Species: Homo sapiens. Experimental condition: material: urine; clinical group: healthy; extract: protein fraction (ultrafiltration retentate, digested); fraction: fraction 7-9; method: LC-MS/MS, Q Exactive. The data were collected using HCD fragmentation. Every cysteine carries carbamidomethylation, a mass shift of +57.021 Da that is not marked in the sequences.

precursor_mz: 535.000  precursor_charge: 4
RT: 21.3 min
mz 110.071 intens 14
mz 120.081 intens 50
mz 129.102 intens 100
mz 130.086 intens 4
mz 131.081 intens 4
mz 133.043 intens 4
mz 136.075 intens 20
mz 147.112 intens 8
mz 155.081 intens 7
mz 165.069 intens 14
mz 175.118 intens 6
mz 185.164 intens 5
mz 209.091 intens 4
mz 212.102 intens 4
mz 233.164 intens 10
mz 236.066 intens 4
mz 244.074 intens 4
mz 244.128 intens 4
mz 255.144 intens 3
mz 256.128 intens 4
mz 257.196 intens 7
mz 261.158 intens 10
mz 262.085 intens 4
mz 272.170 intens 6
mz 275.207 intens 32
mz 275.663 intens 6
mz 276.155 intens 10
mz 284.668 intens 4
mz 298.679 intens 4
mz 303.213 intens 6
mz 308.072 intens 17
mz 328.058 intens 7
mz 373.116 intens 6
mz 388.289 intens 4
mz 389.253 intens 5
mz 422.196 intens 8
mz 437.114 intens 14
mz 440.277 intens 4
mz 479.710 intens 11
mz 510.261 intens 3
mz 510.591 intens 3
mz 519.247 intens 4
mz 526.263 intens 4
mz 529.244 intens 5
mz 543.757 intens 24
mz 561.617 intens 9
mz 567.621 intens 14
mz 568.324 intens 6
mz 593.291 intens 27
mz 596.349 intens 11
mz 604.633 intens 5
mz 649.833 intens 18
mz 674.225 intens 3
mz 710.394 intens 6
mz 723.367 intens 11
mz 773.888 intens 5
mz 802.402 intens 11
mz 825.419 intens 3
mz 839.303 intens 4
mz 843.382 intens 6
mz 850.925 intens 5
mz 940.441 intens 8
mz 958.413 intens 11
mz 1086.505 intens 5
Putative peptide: M(ox)CEPGTFLVKDCDQHRK (90%)
Chemical formula: C88H141N27O29S3
Theoretical neutral mass: 2135.9551 Da
Explained intensity: 69%
Bond coverage: 13 of 16
From protein: CD27 antigen (CD27, P26842)
Position in protein: 42-58
Order taken from the database: M1-C2, C12-D13, Q14-H15
Peak identities: 147.112 (y1), 303.213 (y2), 568.324 (y4), 284.668 (y4++), 843.382 (y6), 422.196 (y6++), 958.413 (y7), 479.710 (y7++), 1086.505 (y8), 543.757 (y8++), 593.291 (y9++), 649.833 (y10++), 723.367 (y11++), 773.888 (y12++), 802.402 (y13++), 850.925 (y14++), 567.621 (y14+++), 308.072 (b2), 437.114 (b3), 839.303 (b7), 129.102 (y1-H2O), 130.086 (y1-NH3), 276.155 (y4-NH3++), 244.074 (b2-CH4SO), 373.116 (b3-CH4SO), 674.225 (b6-H2O), 155.081 (int. PG), 233.164 (int. FL-CO), 244.128 (int. KD), 256.128 (int. PGT), 261.158 (int. FL), 110.071 (immonium H), 120.081 (immonium F), 133.043 (immonium C(cam))